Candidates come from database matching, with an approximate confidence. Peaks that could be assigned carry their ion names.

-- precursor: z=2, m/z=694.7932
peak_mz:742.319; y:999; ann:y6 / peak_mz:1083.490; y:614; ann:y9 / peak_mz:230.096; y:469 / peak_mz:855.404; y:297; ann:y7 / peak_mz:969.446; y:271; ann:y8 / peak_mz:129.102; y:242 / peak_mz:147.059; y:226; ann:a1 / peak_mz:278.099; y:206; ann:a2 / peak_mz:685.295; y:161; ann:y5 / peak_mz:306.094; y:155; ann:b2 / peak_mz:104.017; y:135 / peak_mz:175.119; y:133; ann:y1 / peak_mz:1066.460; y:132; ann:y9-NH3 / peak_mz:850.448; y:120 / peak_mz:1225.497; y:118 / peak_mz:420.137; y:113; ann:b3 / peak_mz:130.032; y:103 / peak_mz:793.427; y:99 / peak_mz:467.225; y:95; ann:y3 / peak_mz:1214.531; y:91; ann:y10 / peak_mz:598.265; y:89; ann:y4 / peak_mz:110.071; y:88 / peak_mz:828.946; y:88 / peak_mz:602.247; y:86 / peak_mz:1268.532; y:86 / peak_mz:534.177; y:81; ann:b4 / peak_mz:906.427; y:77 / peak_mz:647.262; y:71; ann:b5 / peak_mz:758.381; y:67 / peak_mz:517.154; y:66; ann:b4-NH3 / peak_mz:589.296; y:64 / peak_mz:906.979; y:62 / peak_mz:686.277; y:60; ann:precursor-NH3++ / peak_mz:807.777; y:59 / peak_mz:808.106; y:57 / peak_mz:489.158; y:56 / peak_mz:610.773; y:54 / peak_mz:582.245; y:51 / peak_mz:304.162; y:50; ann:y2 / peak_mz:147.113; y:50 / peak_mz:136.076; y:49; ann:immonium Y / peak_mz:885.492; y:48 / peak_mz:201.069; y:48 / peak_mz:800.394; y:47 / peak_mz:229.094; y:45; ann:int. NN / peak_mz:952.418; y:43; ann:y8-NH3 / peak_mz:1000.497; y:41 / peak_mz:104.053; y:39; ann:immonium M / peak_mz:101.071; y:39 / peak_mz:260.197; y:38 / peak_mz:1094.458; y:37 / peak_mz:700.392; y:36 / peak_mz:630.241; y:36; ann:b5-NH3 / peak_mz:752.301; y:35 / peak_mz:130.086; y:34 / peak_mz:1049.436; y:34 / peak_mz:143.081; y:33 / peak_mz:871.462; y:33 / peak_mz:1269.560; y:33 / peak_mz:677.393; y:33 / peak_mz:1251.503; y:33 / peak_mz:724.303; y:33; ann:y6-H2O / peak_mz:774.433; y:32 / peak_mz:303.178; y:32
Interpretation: C[+71.0371]MNNLGSMYER (probable)
Elemental formula: C55H89N17O19S3 | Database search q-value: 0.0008 | Residues the ladder does not order: none

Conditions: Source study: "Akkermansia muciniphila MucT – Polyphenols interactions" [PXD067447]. The specimen is from Akkermansia muciniphila ATCC BAA-835. Sample details: strain: MucT (ATCC BAA-835); material: cells; medium: basal medium; treatment: vehicle control; time: 21 h. Proteins were cut into peptides with trypsin. Run on Orbitrap Exploris 480, fragmented with HCD.